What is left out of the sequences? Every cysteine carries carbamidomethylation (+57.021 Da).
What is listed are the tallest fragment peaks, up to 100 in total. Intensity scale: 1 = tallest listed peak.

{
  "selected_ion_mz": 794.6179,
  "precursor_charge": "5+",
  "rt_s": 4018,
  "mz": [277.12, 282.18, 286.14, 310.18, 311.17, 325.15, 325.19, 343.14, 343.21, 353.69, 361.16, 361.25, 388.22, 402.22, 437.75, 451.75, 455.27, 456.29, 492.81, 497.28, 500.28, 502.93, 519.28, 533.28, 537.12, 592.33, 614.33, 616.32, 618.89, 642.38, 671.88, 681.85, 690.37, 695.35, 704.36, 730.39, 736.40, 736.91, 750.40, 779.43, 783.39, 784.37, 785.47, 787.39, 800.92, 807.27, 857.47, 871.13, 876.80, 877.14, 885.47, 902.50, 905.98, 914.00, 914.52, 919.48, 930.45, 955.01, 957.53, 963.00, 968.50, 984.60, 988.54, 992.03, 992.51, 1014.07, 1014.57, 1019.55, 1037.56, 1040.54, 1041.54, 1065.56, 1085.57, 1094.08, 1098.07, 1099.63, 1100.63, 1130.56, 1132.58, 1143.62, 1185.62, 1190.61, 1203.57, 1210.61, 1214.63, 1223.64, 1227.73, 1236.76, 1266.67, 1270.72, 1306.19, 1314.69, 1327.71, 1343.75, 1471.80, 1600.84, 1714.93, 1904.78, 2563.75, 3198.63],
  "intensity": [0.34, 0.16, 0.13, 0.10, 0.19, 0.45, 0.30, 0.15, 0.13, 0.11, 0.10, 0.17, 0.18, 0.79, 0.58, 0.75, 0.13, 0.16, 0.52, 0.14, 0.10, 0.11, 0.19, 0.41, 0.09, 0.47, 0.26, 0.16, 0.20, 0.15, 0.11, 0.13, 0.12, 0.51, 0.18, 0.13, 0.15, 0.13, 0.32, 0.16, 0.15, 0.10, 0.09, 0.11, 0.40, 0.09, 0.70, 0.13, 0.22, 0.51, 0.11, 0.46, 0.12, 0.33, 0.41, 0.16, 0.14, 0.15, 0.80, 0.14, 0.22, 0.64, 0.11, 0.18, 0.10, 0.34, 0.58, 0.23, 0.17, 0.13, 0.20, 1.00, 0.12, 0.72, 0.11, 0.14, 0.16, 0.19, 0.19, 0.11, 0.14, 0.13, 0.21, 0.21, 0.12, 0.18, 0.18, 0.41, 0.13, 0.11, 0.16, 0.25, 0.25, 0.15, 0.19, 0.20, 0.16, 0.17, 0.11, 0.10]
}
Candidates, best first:
- FEPPLFHPNVYPSGTVCLSILEEDKDWRPAITIK	90%
Elemental formula: C184H278N44O52S
Calculated mass: 3968.0182 Da
Precursor mass error: +8.8 ppm
Bond coverage: 15 of 33
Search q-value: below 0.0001
Protein's organism: Homo sapiens
Order not fixed by the main ion series: F1-E2, P3-Y11, P12-T15, W27-I31, T32-K34
Matched peaks: 361.25 y3 | 984.60 y8 | 492.81 y8²⁺ | 1099.63 y9 | 1227.73 y10 | 671.88 y11²⁺ | 1471.80 y12 | 736.40 y12²⁺ | 1600.84 y13 | 800.92 y13²⁺ | 857.47 y14²⁺ | 914.00 y15²⁺ | 957.53 y16²⁺ | 1014.07 y17²⁺ | 1094.08 y18²⁺ | 1143.62 y19²⁺ | 1314.69 y23²⁺ | 876.80 y23³⁺ | 277.12 b2 | 1085.57 y18-NH3²⁺ | 1185.62 y20-NH3²⁺ | 1306.19 y23-NH3²⁺ | 783.39 b14-NH3²⁺ | 282.18 int. PAI | 311.17 int. PNV | 343.14 int. TVC-H2O | 361.16 int. TVC | 455.27 int. PPLF | 592.33 int. PPLFH | 877.14 y23³⁺ isotope | 1014.57 y17²⁺ isotope | 1100.63 y9 isotope

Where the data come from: Taxon: Homo sapiens. Recorded for this sample: strain: MDA-MB-231; material: conditioned medium (secretome); health: breast cancer; time: 48 h conditioning. Proteins were digested with trypsin. Which instrument? Q Exactive HF.